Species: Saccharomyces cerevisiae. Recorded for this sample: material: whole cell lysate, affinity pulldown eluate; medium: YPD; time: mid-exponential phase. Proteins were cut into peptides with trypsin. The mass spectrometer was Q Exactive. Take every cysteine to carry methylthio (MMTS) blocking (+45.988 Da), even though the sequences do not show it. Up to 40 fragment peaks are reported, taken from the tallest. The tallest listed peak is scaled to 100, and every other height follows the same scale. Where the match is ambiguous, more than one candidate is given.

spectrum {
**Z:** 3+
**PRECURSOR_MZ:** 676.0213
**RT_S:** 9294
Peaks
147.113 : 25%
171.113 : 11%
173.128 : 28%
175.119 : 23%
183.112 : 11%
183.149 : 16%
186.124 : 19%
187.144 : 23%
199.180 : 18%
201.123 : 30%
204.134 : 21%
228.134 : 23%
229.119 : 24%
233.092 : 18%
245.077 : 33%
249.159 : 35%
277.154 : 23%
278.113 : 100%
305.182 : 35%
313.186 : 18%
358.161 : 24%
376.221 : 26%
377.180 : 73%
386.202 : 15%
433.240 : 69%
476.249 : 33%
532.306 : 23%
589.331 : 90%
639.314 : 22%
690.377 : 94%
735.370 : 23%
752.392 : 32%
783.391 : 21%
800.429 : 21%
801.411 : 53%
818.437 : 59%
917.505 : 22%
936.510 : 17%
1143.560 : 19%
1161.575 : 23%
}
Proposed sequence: YNVVYIIDEVQTGVGATGK
Assignment confidence: 0.99
Other candidates: none in contention
Mods: none
Chemical formula: C91H144N22O30
Precursor error: +0.1 ppm
Matched intensity: 86%
Backbone bonds with an ion: 16 of 18
Source protein: 4-aminobutyrate aminotransferase (UGA1, P17649)
Location: 288-306
Neutral mass: 2025.042 Da
Residues the ladder does not order: Y1-N2, D8-E9
Fragment assignments:
| m/z | ion |
|---|---|
| 147.113 | y1 |
| 186.124 | y2-18 |
| 201.123 | int ID-28 |
| 204.134 | y2 |
| 228.134 | int VQ |
| 229.119 | int ID |
| 245.077 | int DE |
| 249.159 | int YI-28 |
| 277.154 | int YI |
| 278.113 | b2 |
| 305.182 | y3 |
| 313.186 | int NVV |
| 358.161 | int IDE |
| 376.221 | y4 |
| 377.180 | b3 |
| 386.202 | int VQTG |
| 433.240 | y5 |
| 476.249 | b4 |
| 532.306 | y6 |
| 589.331 | y7 |
| 639.314 | b5 |
| 690.377 | y8 |
| 735.370 | b6-17 |
| 752.392 | b6 |
| 800.429 | y9-18 |
| 801.411 | y9-17 |
| 818.437 | y9 |
| 917.505 | y10 |
| 1143.560 | y12-18 |
| 1161.575 | y12 |